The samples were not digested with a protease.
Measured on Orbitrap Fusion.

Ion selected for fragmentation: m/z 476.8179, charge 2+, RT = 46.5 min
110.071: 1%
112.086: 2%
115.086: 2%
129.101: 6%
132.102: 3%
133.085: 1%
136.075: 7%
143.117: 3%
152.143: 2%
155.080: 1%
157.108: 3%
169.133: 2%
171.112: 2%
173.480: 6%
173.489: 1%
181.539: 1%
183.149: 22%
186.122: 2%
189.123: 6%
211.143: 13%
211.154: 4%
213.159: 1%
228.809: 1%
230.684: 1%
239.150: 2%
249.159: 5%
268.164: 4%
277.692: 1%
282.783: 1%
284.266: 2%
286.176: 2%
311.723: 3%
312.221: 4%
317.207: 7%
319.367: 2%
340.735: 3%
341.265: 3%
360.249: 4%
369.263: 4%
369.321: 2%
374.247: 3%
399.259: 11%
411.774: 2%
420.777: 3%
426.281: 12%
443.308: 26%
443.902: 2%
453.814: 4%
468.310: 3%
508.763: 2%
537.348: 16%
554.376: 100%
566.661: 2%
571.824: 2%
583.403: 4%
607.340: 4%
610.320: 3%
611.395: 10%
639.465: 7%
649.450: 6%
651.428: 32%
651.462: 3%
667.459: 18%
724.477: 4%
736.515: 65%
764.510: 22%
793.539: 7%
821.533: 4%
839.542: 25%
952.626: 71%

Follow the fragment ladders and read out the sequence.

Given a precursor m/z of 476.8179 and a charge of 2+, the neutral mass equals 951.621 Da.

y series, C-terminal residue first, counted from water plus a proton (19.018):
y1 132.102: +113.084 = L/I
y2 189.123: +57.021 = G
y4 399.259: +210.136 = a mass that would fit L/I + P
Interval from the last y ion to the full peptide (MH+): 553.37 = a stretch that the mass alone does not identify

b series, reading in from the N-terminus, initial value a proton (1.007):
b(n) 369.263: +368.256 = a stretch that the mass alone does not identify
b(n) 426.281: +57.018 = G
b(n) 554.376: +128.095 = K
b(n) 651.428: +97.052 = P
b(n) 764.510: +113.082 = L/I
b(n) 821.533: +57.023 = G
Last b ion to MH+ minus water: 113.08 = L/I

These steps get as far as (368.256 Da)GKPLGL, leaving the gaps open. Leu and Ile weigh the same, so both are written L.

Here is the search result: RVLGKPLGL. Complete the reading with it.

368.256 = RVL (calculated 368.254)
Whole peptide: calculated 951.623 Da, measured 951.621.

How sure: 99%
Peaks accounted for: 132.10 = y1, 189.12 = y2, 399.26 = y4, 369.26 = b3, 426.28 = b4, 554.38 = b5, 277.69 = b5^2+, 651.43 = b6, 764.51 = b7, 821.53 = b8, 171.11 = y2-18, 239.15 = b2-17, 537.35 = b5-17, 374.25 = b7-17^2+, 341.27 = a3, 736.52 = a7, 793.54 = a8, 952.63 = precursor, 268.16 = internal PLG, 112.09 = imm R-17